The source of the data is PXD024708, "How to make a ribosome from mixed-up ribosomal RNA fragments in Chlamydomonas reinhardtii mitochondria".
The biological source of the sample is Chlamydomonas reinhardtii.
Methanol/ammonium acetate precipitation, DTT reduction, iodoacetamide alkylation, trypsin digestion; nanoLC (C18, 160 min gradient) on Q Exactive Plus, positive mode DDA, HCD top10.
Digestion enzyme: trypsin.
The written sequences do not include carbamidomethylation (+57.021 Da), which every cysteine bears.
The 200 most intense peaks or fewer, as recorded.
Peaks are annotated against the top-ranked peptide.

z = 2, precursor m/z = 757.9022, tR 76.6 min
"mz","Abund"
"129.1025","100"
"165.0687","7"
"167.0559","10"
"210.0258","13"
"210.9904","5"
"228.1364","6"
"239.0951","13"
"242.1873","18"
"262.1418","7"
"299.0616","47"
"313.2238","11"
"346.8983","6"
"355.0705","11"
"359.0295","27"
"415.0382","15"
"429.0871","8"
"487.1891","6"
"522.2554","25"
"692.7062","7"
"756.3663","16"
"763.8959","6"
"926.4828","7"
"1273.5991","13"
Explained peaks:
y2 262.1418
y4 522.2554
y8 926.4828
y11 1273.5991
b2 242.1873
b3 313.2238
y1-H2O 129.1025
Candidate: LKAFEGIPHPYDK (90%)
Modifications: none | Calculated mass: 1513.7929 Da | Precursor mass error: -2.0 ppm | Explained intensity: 47% | Backbone bonds with an ion: 5 of 12 | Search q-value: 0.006 | Protein: 60S ribosomal protein L13a (CHLRE_12g532550v5, A0A2K3D4X3) | Organism: Chlamydomonas reinhardtii | Neutral mass: 1513.790 Da